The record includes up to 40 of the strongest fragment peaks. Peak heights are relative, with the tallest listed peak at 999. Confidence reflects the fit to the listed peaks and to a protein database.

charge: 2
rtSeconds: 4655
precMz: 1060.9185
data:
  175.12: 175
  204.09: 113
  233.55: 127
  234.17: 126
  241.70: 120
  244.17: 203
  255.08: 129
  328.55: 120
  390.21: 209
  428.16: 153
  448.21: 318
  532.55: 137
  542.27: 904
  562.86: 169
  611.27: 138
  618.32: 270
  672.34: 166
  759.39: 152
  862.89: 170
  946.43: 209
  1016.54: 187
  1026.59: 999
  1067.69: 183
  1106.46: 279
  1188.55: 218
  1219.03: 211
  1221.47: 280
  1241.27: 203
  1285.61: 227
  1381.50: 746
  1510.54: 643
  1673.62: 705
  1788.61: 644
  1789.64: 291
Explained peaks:
y4: 542.27
y11: 1381.50
y13: 1673.62
y14: 1788.61
y12: 1510.54
b4: 448.21
y10: 1221.47
y9: 1106.46
y8: 946.43
y1: 175.12
b5: 611.27
Putative peptide: GFKDYEC(+57.02)DC(+57.02)TSTDFYGR
Match confidence: 0.99
PTMs: carbamidomethylation on C7 and carbamidomethylation on C9; Molecular formula: C90H125N23O33S2; Error: -1.3 ppm; Intensity explained: 51%; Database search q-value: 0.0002; From protein: prostaglandin-endoperoxide synthase (MEDL_6265, A0A8S3Q8R8); Protein positions: 63-79; Measured neutral mass: 2119.822 Da

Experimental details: Derived from Mytilus edulis. Sample conditions: material: digestive gland mitochondria; extract: phosphoprotein enrichment; treatment: normoxic control. Protein cleavage by trypsin. Analysis was carried out on Q Exactive.